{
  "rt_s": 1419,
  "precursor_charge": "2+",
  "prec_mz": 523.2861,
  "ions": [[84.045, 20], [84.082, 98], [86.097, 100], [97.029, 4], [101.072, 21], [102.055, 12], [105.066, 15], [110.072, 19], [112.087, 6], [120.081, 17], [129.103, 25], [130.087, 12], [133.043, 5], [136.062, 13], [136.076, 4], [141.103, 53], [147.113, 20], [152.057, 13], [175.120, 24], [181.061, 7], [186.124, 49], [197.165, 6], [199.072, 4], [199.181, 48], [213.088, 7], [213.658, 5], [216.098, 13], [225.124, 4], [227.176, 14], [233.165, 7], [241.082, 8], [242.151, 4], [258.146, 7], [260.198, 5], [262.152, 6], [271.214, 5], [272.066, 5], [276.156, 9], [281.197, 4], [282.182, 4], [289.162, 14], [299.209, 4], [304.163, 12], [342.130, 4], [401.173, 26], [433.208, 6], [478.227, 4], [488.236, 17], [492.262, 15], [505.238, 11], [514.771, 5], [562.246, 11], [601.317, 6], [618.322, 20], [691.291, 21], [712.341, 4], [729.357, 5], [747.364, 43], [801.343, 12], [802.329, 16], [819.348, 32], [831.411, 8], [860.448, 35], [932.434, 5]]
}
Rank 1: [Carbamidomethyl]-KLELSENR [leaning]; K[Carbamidomethyl]LELSENR [doubtful]
The doubt is over which residue is modified.
Annotated peaks for the leading candidate:
mz,ion
84.045,immonium E-H2O
84.082,immonium K-NH3
86.097,immonium L/I
102.055,immonium E
112.087,immonium R-NH3
175.120,y1
186.124,b1
271.214,a2
281.197,b2-H2O
282.182,b2-NH3
289.162,y2
299.209,b2
505.238,y4
514.771,p-NH3++
618.322,y5
729.357,y6-H2O
747.364,y6
860.448,y7

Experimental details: The sample material stems from Homo sapiens. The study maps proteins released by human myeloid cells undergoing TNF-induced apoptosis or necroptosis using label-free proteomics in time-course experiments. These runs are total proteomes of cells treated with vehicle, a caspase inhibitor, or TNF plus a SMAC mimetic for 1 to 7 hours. Conditions of this sample: time: 3 h; method: label-free. Proteins were digested with trypsin. Dissociation method: HCD.